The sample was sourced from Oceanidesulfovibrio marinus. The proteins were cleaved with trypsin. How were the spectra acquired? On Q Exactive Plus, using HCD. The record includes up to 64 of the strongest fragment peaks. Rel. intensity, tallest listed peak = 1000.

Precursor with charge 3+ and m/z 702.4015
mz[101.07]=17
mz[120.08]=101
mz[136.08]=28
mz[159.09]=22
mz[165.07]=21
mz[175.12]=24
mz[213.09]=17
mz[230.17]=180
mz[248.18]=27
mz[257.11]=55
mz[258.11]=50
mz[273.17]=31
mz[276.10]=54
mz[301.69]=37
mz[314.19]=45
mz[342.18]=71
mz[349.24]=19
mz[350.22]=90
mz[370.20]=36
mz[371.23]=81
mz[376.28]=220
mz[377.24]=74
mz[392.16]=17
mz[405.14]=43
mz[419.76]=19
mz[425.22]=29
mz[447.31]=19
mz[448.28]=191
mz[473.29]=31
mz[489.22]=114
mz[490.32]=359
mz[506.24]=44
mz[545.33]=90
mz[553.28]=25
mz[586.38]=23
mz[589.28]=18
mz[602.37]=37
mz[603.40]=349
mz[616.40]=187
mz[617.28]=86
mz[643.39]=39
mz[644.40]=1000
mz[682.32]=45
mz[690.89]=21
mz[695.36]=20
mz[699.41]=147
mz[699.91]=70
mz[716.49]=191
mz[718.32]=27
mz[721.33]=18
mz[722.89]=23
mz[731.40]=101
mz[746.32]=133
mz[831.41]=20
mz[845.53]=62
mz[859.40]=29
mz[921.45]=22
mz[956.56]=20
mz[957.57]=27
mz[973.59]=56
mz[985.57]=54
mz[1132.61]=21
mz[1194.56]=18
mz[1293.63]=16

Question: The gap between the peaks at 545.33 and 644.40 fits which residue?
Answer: Difference 99.07, in line with valine (V) (residue mass 99.07).

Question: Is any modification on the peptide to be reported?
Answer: Yes. To be listed: a TMT 6/10/11-plex tag on the N-terminus, oxidation on M8 and a TMT 6/10/11-plex tag on K14.

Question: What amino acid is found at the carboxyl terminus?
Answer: That is lysine (K).

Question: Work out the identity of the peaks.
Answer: y1+ (376.28) | y2+ (490.32) | y3+ (603.40) | y4+ (716.49) | y5+ (845.53) | y6+ (973.59) | y10++ (731.40) | b1+ (377.24) | b2+ (448.28) | b3+ (545.33) | b4+ (644.40) | b7+ (985.57) | b8+ (1132.61) | y2-NH3+ (473.29) | y3-NH3+ (586.38) | y6-NH3+ (956.56) | y10-NH3++ (722.89) | a1+ (349.24) | a4+ (616.40) | a7+ (957.57) | internal QE (258.11) | internal M(ox)Q (276.10) | internal PPF (342.18) | internal PFM(ox) (392.16) | internal M(ox)QE (405.14) | internal PPFM(ox) (489.22) | internal PPFM(ox)Q (617.28) | internal PPFM(ox)QE (746.32) | imm Q (101.07) | imm F (120.08) | intact tag (230.17)

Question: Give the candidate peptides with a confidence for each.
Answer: (tmt)-FAPVPPFM(ox)QEILNK(tmt)
P(correct): 0.99

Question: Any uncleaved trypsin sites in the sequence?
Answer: Missed sites: 0.

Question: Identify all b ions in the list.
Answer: b1, b2, b3, b4, b7 and b8.

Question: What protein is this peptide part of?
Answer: 3-isopropylmalate dehydratase small subunit (leuD, A0A6P1ZJS0), residues 140 to 153.

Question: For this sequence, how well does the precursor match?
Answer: The error is +1.4 ppm relative to the theoretical m/z of 702.4005.